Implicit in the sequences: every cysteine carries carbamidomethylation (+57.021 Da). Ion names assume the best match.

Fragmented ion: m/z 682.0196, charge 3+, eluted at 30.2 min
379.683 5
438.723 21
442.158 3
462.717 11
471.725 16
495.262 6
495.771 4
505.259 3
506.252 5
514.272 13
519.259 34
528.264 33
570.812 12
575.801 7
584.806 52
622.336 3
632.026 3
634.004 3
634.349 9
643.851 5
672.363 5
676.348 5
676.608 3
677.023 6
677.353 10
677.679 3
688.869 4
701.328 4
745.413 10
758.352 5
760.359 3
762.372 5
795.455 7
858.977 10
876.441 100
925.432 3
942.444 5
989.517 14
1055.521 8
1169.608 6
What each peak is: 876.441 [y7] | 438.723 [y7 2+] | 989.517 [y8] | 495.262 [y8 2+] | 643.851 [y11 2+] | 672.363 [y12 2+] | 701.328 [b6] | 758.352 [b7] | 379.683 [b7 2+] | 942.444 [b9] | 471.725 [b9 2+] | 1055.521 [b10] | 528.264 [b10 2+] | 584.806 [b11 2+] | 505.259 [y4-NH3] | 762.372 [y6-NH3] | 925.432 [b9-NH3] | 462.717 [b9-H2O 2+] | 519.259 [b10-H2O 2+] | 575.801 [b11-H2O 2+] | 676.348 [precursor-NH3 3+]
First choice: KHNYSAGPSILPQEVFEK [90%]
Formula: C93H142N24O28
Precursor error: -2.7 ppm
Matched intensity: 75%
Bonds covered: 5 of 17
Protein match: Phosphoserine aminotransferase (serC, A0A444VUA8)
Protein positions: 3-20
Observed mass: 2043.037 Da

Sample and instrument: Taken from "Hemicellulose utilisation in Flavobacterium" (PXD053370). Taxonomy: Flavobacterium sp. F52. Sample details: material: whole cells; medium: minimal A medium with glucose. Protease for the digest: trypsin. Instrument: Orbitrap Fusion.